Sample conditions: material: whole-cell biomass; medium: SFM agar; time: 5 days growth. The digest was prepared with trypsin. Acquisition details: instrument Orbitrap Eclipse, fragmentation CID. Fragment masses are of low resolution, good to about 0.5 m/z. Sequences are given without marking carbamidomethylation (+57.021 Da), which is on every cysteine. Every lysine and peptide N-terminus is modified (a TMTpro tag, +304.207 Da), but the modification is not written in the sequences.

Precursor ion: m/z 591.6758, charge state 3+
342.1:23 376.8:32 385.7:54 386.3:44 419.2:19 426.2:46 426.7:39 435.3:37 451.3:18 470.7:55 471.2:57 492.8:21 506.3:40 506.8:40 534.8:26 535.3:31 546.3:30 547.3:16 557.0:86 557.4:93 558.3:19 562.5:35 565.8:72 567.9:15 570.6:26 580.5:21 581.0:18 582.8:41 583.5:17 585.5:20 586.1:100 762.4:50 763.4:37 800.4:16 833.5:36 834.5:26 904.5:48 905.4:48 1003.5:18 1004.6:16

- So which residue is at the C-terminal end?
  R, that is, arginine.

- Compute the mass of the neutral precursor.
  The expression (m/z − 1.00728) × 3 evaluates to 1772.006 Da.

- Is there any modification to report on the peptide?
  Modifications to report: none.

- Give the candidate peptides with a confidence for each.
  IQHSVAAGFAQALR
Estimated probability: 0.99

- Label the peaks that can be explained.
  * 342.1 = b3^2+ or y3-17
* 385.7 = b4^2+
* 435.3 = b5^2+
* 470.7 = b6^2+
* 506.3 = b7^2+
* 534.8 = b8^2+
* 546.3 = b2
* 586.1 = prec-18^3+
* 762.4 = y7
* 800.4 = b13^2+
* 833.5 = y8
* 904.5 = y9
* 1003.5 = y10